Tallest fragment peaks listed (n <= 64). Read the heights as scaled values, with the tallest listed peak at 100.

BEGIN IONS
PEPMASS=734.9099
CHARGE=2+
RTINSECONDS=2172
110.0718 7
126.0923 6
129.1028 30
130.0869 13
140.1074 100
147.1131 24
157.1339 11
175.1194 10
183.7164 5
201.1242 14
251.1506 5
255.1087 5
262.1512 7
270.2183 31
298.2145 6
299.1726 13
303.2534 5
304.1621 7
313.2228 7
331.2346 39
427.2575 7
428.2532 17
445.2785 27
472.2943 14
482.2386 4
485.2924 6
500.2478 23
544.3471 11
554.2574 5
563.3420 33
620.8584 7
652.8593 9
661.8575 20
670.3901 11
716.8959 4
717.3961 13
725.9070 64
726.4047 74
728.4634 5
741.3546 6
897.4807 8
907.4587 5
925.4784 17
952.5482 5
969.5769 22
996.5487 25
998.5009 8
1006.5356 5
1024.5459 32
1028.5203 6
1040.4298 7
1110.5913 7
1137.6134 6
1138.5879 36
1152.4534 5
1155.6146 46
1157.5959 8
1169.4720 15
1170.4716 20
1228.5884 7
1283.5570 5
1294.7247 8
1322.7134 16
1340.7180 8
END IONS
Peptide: EVDRPGSK(+56.03)VNK(+56.03)K (0.90)
PTMs: propionylation on K8 and propionylation on K11
Chemical formula: C63H109N19O21
Theoretical neutral mass: 1467.8045 Da
Matched intensity: 61%
Cleavages seen: 9 of 11
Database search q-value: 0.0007
Taxon: Homo sapiens
Measured neutral mass: 1467.805 Da
Order not fixed by the main ion series: P5-S7
Peaks accounted for:
* 726.4047 = precursor-17^2+
* 725.9070 = precursor-18^2+
* 331.2346 = y_2
* 1138.5879 = b_10
* 563.3420 = y_9^2+
* 1024.5459 = b_9
* 129.1028 = y_1-18
* 445.2785 = y_3
* 996.5487 = a_9
* 147.1131 = y_1
* 500.2478 = b_4
* 969.5769 = y_8
* 661.8575 = b_11^2+
* 428.2532 = y_3-17
* 925.4784 = b_8
* 1322.7134 = b_11
* 201.1242 = a_2
* 130.0869 = y_1-17
* 299.1726 = int(NK(+56.03))
* 670.3901 = y_11^2+
* 544.3471 = y_4
* 652.8593 = b_11-18^2+
* 897.4807 = a_8
* 620.8584 = y_10^2+
* 1110.5913 = a_10
* 313.2228 = y_2-18
* 485.2924 = y_8^2+
* 741.3546 = b_7
* 1006.5356 = b_9-18
* 952.5482 = y_8-17
* 907.4587 = b_8-18
* 728.4634 = y_5
* 482.2386 = b_4-18

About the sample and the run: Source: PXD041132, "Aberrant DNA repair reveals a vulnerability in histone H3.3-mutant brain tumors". The sample was prepared from Homo sapiens. The study asks how pediatric glioma histone H3.3 mutations (K27M, G34R, G34V) affect histone modifications alongside aberrant DNA repair. U2OS cells expressing SNAP-tagged wild-type or mutant H3.3 were extracted, and histone bands were profiled for post-translational modifications by label-free LC-MS/MS, with solvent blanks included. Conditions of this sample: strain: U2OS; material: cells (histone gel bands from total extract). Proteins were subjected to digestion with trypsin. Instrument: Q Exactive HF (fragmentation by HCD).